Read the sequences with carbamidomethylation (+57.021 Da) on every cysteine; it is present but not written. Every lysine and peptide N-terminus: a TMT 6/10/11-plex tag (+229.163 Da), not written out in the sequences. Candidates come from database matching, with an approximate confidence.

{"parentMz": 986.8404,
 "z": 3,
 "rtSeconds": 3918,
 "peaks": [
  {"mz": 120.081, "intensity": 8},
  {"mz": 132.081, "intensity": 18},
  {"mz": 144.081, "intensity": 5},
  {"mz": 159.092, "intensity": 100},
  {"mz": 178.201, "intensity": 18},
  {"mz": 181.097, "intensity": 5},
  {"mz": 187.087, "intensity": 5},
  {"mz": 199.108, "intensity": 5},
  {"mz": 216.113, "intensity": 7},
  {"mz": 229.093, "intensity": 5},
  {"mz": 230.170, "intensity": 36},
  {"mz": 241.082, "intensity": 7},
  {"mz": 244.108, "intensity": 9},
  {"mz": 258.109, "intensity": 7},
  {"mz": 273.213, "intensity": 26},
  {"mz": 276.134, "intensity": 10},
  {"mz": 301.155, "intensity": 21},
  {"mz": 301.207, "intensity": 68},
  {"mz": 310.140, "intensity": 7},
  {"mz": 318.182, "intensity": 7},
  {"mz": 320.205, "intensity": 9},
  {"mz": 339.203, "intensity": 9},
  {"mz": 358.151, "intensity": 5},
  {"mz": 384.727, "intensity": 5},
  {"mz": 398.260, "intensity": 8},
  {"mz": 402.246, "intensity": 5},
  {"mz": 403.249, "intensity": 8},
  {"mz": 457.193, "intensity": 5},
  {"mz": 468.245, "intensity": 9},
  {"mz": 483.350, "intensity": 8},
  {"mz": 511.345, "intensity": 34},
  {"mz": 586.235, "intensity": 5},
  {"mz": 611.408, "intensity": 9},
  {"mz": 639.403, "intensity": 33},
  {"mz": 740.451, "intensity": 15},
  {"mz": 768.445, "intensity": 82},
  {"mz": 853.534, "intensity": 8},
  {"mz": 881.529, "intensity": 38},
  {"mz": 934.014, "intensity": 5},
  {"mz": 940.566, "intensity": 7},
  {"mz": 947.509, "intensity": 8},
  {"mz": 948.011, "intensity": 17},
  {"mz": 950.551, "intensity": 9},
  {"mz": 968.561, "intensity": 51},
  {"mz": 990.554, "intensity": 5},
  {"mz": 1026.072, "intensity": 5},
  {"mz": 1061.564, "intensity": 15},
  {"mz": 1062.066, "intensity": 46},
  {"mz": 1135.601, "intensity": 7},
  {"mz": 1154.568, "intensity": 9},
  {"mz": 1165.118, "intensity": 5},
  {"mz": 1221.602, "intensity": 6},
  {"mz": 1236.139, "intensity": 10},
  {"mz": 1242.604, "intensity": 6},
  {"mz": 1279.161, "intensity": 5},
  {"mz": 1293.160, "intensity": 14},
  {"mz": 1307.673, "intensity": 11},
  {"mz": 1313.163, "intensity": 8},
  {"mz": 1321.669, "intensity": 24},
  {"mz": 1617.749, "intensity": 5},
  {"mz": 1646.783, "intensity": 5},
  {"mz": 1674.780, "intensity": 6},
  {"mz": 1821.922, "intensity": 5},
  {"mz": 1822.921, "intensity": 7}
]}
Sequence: APLQELSPTEEEALRLDFSNNGWL - 0.90
Modified residues: only the fixed ones | Theoretical neutral mass: 2957.4974 Da | Explained intensity: 69% | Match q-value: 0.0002 | Organism: Mus musculus | Order not fixed by the main ion series: P8-L14, L16-D17, F18-G22, W23-L24
Matched peaks: Imm-W at 159.092, b5 at 768.445, b1 at 301.207, b7 at 968.561, b6 at 881.529, intact tag at 230.170, b3 at 511.345, b4 at 639.403, a1 at 273.213, b15^2+ isotope at 948.011, a5 at 740.451, b17^2+ at 1061.564, int PLQ at 339.203, int GW at 244.108, b7-18 at 950.551, a4 at 611.408, int PLQE at 468.245, a6 at 853.534, a3 at 483.350, b15^2+ at 947.509, Imm-F at 120.081, b2 at 398.260, int GW-28 at 216.113, a7 at 940.566, int QE at 258.109, y2 at 318.182, y10 at 1221.602, int PTEE at 457.193, y14-17 at 1646.783, int PTEEE at 586.235, int NN at 229.093, int NGW at 358.151, int PT-18 at 181.097, int PT at 199.108

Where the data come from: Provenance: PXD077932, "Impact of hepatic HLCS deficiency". The analysed material came from Mus musculus. Sample conditions: run type: fraction series; material: liver; genotype: Hlcs floxed; time: 24 h fasted; tmt mix: eGFP-injected control and iCre-injected Hlcs liver knockout; fraction: 1. Proteins were subjected to digestion with trypsin. Instrument used: Orbitrap Fusion Lumos. Fragmentation used: HCD.